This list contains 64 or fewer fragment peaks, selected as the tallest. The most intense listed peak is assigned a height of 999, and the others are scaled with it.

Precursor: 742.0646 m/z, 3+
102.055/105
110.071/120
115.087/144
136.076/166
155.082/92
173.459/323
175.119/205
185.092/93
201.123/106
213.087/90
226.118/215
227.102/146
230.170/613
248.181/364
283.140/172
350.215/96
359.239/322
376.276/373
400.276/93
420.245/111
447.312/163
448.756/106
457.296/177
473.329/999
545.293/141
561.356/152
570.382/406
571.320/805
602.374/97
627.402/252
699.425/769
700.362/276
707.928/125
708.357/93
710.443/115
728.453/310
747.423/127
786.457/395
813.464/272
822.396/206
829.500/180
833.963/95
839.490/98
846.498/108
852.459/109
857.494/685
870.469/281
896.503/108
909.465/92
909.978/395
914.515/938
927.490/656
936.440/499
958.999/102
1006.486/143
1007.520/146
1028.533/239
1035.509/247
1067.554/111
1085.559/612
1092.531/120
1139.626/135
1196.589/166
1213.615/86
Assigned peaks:
| m/z | ion |
|---|---|
| 175.119 | y1 +R |
| 359.239 | y3 +LA |
| 571.320 | y5 +PD |
| 700.362 | y6 +E |
| 870.469 | y8 +GL |
| 927.490 | y9 +G |
| 1028.533 | y10 +T |
| 1085.559 | y11 +G |
| 1213.615 | y12 +Q |
| 400.276 | b2 +[TMT6plex]-GL |
| 457.296 | b3 +G |
| 570.382 | b4 +L |
| 627.402 | b5 +G |
| 728.453 | b6 +T |
| 857.494 | b7 +E |
| 914.515 | b8 +G |
| 1139.626 | b10 +PQ |
| 852.459 | y8-H2O |
| 1067.554 | y11-H2O |
| 1196.589 | y12-NH3 |
| 710.443 | b6-H2O |
| 839.490 | b7-H2O |
| 896.503 | b8-H2O |
| 829.500 | a7 |
| 155.082 | int(GP) |
| 185.092 | int(PD-CO) |
| 213.087 | int(PD) |
| 226.118 | int(PQ) |
| 227.102 | int(EP) |
| 283.140 | int(GPQ) |
| 102.055 | imm E |
| 230.170 | tag ion |
Putative peptide: [TMT6plex]-GLGLGTEGPQGTGGLEPDLAR, very high, 99%
Modified residues: a TMT 6/10/11-plex tag on the N-terminus
Chemical formula: C92[13C]4H159N26[15N]O33
Precursor mass error: +1.0 ppm
Matched intensity: 55%
Backbone bonds with an ion: 16 of 20
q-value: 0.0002
From protein: E3 ubiquitin-protein ligase RNF31 (RNF31, Q96EP0)
Organism: Homo sapiens
Observed mass: 2223.172 Da
Order not shown by the fragments: G1-L2, G14-L15, P17-D18, L19-A20

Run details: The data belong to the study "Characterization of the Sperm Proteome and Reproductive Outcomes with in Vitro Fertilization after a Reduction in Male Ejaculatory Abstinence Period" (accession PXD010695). Material from Homo sapiens was analysed. Recorded for this sample: material: sperm from semen; clinical group: normal. The proteins underwent trypsin digestion. Setup: Orbitrap Fusion, HCD.